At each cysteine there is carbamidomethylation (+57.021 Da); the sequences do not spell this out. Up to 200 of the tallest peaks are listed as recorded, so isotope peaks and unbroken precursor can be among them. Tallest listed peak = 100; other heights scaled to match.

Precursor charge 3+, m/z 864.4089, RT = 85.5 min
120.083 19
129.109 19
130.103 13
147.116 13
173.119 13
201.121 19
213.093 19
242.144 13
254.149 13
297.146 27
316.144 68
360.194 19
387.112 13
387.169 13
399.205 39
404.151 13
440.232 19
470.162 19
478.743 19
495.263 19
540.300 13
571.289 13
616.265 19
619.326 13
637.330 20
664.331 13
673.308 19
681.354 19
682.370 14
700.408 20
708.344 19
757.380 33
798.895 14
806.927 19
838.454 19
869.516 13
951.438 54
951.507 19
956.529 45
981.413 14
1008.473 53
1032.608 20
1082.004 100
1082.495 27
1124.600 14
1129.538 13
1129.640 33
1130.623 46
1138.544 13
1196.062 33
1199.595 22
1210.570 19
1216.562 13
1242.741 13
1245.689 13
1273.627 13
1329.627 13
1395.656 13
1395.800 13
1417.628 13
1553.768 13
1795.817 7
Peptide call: SLDLFNCEVTNLNDYRESVFR [0.90]
Molecular formula: C112H171N31O38S | Theoretical neutral mass: 2590.2122 Da | Matched intensity: 31% | Bond coverage: 8 of 20 | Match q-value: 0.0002 | Measured neutral mass: 2590.205 Da | Stretches of unproven order: S1-L2, C7-V9, T10-D14, Y15-R16, E17-R21
What each peak is:
* 120.083 = F immonium
* 201.121 = b2
* 478.743 = y7²⁺
* 619.326 = y5-H2O
* 637.330 = y5
* 673.308 = b6-NH3
* 757.380 = y12²⁺
* 951.438 = y15²⁺
* 1008.473 = y16²⁺
* 1082.004 = y17²⁺
* 1129.538 = y18-H2O²⁺
* 1138.544 = y18²⁺
* 1196.062 = y19²⁺
* 1395.656 = y11-NH3

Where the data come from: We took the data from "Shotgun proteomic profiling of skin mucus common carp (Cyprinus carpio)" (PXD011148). The sample derives from Cyprinus carpio. Digest: trypsin. These spectra were measured on TripleTOF 5600.